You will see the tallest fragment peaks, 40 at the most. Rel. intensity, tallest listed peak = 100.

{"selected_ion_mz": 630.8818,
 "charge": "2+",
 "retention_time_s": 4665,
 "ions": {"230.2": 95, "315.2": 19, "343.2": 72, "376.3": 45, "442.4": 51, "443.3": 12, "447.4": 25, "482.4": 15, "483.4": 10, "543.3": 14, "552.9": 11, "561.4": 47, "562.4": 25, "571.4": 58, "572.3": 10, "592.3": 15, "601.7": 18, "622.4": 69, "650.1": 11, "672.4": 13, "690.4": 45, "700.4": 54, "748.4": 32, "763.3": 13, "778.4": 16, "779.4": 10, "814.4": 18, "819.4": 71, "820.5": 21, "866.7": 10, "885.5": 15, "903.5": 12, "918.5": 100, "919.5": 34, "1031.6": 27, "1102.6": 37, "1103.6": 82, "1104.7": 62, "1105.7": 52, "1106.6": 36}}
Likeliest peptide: (tmt)-LVEENAK(tmt)
Probability: 99%
Modified residues: a TMT 6/10/11-plex tag on the N-terminus and a TMT 6/10/11-plex tag on K7
Error: -0.0 ppm
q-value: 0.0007
Protein's organism: Homo sapiens
Ion assignments:
* 376.3 = y1
* 447.4 = y2
* 561.4 = y3
* 690.4 = y4
* 819.4 = y5
* 918.5 = y6
* 343.2 = b1
* 442.4 = b2
* 571.4 = b3
* 700.4 = b4
* 814.4 = b5
* 885.5 = b6
* 672.4 = y4-H2O
* 315.2 = a1
* 543.3 = a3 or y3-H2O
* 443.3 = b2 isotope
* 572.3 = b3 isotope
* 820.5 = y5 isotope
* 919.5 = y6 isotope

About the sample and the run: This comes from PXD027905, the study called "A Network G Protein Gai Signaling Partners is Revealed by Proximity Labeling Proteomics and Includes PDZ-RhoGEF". Source organism: Homo sapiens. Enzyme used for proteolysis: trypsin. Recorded with CID fragmentation (instrument: Orbitrap Fusion). Fragment masses are of low resolution, good to about 0.5 m/z.